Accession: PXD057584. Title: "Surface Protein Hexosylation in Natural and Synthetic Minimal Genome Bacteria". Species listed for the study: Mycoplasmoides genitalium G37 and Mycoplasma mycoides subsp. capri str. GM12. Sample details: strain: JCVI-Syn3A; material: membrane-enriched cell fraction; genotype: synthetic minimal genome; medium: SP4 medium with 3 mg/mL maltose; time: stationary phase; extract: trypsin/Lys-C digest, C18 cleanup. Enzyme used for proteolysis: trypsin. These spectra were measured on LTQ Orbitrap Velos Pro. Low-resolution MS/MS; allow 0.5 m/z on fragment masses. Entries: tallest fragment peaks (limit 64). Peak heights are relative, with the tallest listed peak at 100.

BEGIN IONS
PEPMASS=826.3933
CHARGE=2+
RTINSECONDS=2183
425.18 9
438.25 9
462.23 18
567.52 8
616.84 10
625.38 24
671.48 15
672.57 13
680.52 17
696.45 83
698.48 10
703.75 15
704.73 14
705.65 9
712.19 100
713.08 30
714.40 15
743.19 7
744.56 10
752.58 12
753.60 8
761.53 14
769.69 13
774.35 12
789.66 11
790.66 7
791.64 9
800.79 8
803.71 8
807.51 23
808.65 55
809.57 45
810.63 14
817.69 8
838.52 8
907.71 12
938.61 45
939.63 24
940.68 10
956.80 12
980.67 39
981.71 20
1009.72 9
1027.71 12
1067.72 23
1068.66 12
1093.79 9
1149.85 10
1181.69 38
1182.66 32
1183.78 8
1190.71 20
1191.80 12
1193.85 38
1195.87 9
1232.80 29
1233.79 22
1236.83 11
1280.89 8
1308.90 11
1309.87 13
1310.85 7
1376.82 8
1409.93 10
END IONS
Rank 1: ELDINEIEAYNSNK (secure, 99%)
Elemental formula: C70H110N18O28
Error: -1.0 ppm
Matched intensity: 33%
Cleavages seen: 6 of 13
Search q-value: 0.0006
Protein: Thymidine kinase (tdk, Q8VVL0)
Precursor neutral mass: 1650.772 Da
Residues the ladder does not order: E1-I4, I7-E8, N11-K14
Fragment matches:
* 462.23 = y4
* 625.38 = y5
* 696.45 = y6
* 938.61 = y8
* 1067.72 = y9
* 1181.69 = y10
* 714.40 = b6
* 1027.71 = b9
* 1190.71 = b10
* 807.51 = y7-H2O
* 567.52 = b5-H2O
* 817.69 = precursor-H2O^2
* 939.63 = y8 13C
* 1068.66 = y9 13C
* 1182.66 = y10 13C
* 1191.80 = b10 13C